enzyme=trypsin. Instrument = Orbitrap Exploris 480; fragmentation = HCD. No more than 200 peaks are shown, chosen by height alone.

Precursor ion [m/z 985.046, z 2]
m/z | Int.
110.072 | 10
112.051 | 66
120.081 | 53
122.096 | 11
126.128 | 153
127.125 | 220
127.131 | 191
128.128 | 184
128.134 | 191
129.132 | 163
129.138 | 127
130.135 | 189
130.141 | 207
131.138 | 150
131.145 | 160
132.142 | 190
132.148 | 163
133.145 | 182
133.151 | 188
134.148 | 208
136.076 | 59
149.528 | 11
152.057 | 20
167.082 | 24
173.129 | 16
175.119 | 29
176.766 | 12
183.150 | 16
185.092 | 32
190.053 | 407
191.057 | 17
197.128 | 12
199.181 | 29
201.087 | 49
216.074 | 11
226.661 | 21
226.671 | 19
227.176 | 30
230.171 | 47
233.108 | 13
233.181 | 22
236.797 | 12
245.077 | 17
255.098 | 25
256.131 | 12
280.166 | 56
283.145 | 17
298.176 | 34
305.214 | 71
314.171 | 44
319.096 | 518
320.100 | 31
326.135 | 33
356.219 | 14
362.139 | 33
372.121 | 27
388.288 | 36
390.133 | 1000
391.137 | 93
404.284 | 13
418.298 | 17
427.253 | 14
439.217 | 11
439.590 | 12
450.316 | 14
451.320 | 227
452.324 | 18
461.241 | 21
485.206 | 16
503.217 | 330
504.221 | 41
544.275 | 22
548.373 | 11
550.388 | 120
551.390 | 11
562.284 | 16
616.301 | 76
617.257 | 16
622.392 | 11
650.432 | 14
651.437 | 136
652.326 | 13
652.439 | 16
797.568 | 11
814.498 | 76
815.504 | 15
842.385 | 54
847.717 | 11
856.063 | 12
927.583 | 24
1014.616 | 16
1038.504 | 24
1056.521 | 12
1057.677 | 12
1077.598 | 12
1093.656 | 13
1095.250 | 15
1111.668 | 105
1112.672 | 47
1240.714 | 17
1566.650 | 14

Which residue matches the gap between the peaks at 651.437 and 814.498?
A gap of 163.061 fits tyrosine (Y), residue mass 163.063.

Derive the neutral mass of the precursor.
Taking the proton mass 1.00728 off the m/z and then multiplying by 2 gives 1968.077 Da.

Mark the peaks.
y1 = 451.320 | y2 = 550.388 | y3 = 651.437 | y4 = 814.498 | y5 = 927.583 | y6 = 1014.616 | y7 = 1111.668 | y8 = 1240.714 | b1 = 190.053 | b2 = 319.096 | b3 = 390.133 | b4 = 503.217 | b5 = 616.301 | y7-H2O = 1093.656 | b2-CH4SO = 255.098 | b3-CH4SO = 326.135 | b3-H2O = 372.121 | b4-CH4SO = 439.217 | b4-H2O = 485.206 | a3 = 362.139 | internal PS-H2O = 167.082 | internal PS = 185.092 | internal LI-CO = 199.181 | internal EA = 201.087 | internal LI = 227.176 | internal PSL-H2O = 280.166 | internal PSL = 298.176 | internal EAL = 314.171 | internal ILE = 356.219 | internal EALI = 427.253 | internal PSLY = 461.241 | internal PSLYT = 562.284 | immonium Y = 136.076 | intact tag = 305.214 | tag reporter = 126.128 | tag reporter = 127.125 | tag reporter = 127.131 | tag reporter = 128.128 | tag reporter = 128.134 | tag reporter = 129.132 | tag reporter = 129.138 | tag reporter = 130.135 | tag reporter = 130.141 | tag reporter = 131.138 | tag reporter = 131.145 | tag reporter = 132.142 | tag reporter = 132.148 | tag reporter = 133.145 | tag reporter = 133.151 | tag reporter = 134.148 | b1 13C = 191.057 | b2 13C = 320.100 | b3 13C = 391.137 | y1 13C = 452.324 | b4 13C = 504.221 | y2 13C = 551.390 | y3 13C = 652.439 | y4 13C = 815.504 | y7 13C = 1112.672

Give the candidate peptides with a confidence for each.
[+42.0106]-M[+15.9949]EALILEPSLYTVK[+304.2071] - near certain, 99%

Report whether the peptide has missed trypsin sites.
None.

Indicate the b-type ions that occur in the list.
b1, b2, b3, b4 and b5.

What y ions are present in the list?
y1, y2, y3, y4, y5, y6, y7 and y8.

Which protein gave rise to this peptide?
Coatomer subunit zeta-1 (COPZ1, P61923), residues 1 to 14.